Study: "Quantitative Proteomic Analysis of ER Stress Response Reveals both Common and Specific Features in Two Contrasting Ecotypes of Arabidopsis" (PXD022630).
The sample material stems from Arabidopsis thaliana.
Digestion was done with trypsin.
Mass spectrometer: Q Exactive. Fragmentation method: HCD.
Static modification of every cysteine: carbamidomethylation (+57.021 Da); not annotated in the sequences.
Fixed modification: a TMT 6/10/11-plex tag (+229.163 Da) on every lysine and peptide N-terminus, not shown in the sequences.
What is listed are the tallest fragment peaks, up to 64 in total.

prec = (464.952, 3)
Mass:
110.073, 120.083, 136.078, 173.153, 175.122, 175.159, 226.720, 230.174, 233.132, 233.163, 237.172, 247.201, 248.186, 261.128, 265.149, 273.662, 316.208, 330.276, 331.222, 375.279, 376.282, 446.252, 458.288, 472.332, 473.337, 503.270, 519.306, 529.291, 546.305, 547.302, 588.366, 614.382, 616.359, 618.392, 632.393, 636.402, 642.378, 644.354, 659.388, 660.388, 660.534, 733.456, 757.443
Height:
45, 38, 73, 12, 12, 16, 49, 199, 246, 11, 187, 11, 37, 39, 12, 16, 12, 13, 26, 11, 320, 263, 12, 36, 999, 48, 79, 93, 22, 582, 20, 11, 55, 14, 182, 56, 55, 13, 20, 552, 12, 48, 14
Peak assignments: {"y1": 376.282, "y2": 473.337, "y2++": 237.172, "y3": 636.402, "y4": 733.456, "b1": 331.222, "b2": 446.252, "b3": 547.302, "b4": 660.388, "b5": 757.443, "y3-H2O": 618.392, "b3-H2O": 529.291, "b4-H2O": 642.378, "a3": 519.306, "a4": 632.393, "int. PY-CO": 233.132, "int. PY": 261.128, "imm. Y": 136.078, "cleaved tag": 230.174}
Sequence: TDTLPYPK
ID confidence: very strong, 99%
Molecular formula: C59[13C]8H107N11[15N]2O18
Share of listed intensity explained: 88%
Bonds covered: 7 of 7
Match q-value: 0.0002